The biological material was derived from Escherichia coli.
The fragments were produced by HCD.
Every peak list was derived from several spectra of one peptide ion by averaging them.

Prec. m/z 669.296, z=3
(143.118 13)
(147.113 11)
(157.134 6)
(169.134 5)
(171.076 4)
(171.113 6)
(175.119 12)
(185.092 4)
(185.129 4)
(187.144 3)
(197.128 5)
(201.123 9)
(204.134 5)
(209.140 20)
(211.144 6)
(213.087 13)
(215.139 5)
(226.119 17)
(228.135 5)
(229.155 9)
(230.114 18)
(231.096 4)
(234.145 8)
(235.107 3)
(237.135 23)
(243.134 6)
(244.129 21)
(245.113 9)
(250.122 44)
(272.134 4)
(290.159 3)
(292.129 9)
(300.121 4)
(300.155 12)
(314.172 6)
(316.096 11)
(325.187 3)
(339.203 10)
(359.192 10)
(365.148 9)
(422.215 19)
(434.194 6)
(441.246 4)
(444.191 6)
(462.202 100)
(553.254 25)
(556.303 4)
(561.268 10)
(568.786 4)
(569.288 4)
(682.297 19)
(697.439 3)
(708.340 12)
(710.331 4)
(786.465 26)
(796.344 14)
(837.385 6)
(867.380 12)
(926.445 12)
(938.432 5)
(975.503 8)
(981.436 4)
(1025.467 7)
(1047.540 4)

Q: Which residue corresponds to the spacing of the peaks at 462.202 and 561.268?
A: gap=99.066; residue=valine (V); residue mass=99.068

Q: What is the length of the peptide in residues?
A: The peptide has 18 residues.

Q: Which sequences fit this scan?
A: HVANMENANSTEFVPDCK
Est. probability: 99%
Close rivals: nothing close

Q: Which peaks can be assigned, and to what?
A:
462.202: y4
250.122: y2
553.254: b5
237.135: b2
209.140: a2
682.297: b6
422.215: b4
796.344: b7
213.087: internal PD
143.118: internal VA-CO
708.340: y6
867.380: b8
316.096: internal PDC
147.113: y1
561.268: y5
365.148: y3
1025.467: y9
434.194: b8++
837.385: y7
444.191: y4-H2O
171.113: internal VA
938.432: y8
169.134: internal VP-CO
197.128: internal VP
185.092: internal PD-CO
981.436: b9
231.096: internal TE
272.134: y5-H2O++
290.159: b3-H2O